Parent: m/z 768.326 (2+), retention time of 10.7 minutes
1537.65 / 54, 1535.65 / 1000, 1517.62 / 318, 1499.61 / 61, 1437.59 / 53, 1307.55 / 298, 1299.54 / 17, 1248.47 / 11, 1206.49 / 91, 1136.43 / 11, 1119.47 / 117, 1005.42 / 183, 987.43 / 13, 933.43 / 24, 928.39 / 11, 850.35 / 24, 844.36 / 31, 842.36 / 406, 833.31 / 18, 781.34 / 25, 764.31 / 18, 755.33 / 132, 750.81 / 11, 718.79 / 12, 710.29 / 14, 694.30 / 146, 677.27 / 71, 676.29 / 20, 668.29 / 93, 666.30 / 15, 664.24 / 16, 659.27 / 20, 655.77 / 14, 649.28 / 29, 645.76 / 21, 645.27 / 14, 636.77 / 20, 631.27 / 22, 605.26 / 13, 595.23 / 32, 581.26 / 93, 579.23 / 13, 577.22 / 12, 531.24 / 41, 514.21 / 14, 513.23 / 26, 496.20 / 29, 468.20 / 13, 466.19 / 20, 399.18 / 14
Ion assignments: [(581.26, "y5"), (668.29, "y6"), (755.33, "y7"), (842.36, "y8"), (1005.42, "y9"), (1119.47, "y10"), (1206.49, "y11"), (1307.55, "y12"), (718.79, "y13^2+"), (531.24, "b5"), (694.30, "b6"), (781.34, "b7"), (987.43, "y9-H2O"), (595.23, "y11-NH3^2+"), (645.27, "y12-H2O^2+"), (645.76, "y12-NH3^2+"), (710.29, "y13-NH3^2+"), (399.18, "b4-H2O"), (513.23, "b5-H2O"), (514.21, "b5-NH3"), (676.29, "b6-H2O"), (677.27, "b6-NH3"), (764.31, "b7-NH3"), (850.35, "b8-H2O"), (1535.65, "p"), (466.19, "int. TSNY")]
Best match: VETSNYSSSGGYER
Reliability: 99%
Next best: none found
Mods: none
Molecular formula: C63H94N18O27
Explained intensity: 78%
Source protein: Het-C-domain-containing protein (PDIGIT_LOCUS12639, A0A9W4UNZ0)
Location: 720-733
Taxon: Periconia digitata

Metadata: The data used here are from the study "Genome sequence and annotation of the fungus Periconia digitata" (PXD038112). The biological material was derived from Periconia digitata. Conditions of this sample: strain: Y3 (CNCM I-4278); material: mycelium. Digestion was done with trypsin. Mass spectrometer used: timsTOF Pro.